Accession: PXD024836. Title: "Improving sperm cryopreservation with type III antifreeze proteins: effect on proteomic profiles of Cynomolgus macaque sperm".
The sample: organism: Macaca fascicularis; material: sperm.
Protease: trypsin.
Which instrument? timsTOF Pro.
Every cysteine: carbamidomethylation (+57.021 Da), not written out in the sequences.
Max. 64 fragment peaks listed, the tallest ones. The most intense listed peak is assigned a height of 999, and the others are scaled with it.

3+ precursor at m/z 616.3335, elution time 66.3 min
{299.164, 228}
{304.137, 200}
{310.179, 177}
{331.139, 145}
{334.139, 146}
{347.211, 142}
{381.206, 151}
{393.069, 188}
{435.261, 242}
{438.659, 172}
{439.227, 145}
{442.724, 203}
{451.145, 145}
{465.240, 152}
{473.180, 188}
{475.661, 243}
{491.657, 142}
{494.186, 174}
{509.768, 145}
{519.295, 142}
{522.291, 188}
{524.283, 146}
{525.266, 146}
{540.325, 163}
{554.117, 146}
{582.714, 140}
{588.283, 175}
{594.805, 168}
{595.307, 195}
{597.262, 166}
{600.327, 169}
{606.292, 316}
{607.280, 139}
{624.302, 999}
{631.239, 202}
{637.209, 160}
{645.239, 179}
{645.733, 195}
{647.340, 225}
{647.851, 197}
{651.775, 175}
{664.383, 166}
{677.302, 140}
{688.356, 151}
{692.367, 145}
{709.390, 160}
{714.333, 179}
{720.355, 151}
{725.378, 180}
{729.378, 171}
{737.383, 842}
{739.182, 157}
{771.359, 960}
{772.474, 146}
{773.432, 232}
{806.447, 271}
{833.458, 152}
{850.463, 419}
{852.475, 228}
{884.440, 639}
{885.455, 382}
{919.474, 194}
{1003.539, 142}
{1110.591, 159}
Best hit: THSINALLIIGGFEAYK
Confidence in the match: confident, 99%
Modified residues: none
Chemical formula: C86H135N21O24
Calculated mass: 1845.9989 Da
Share of listed intensity explained: 43%
Residues whose order the peaks leave open: T1-I4, N5-A6, G12-E14, Y16-K17
Peak assignments: 304.137 b6-NH3++; 310.179 y2; 381.206 y3; 439.227 b4; 442.724 y8++; 606.292 b6-H2O; 607.280 b6-NH3; 624.302 b6; 709.390 a7; 714.333 y6; 720.355 b7-NH3; 725.378 b14-NH3++; 737.383 b7; 771.359 y7; 833.458 b8-NH3; 850.463 b8; 884.440 y8; 1110.591 y10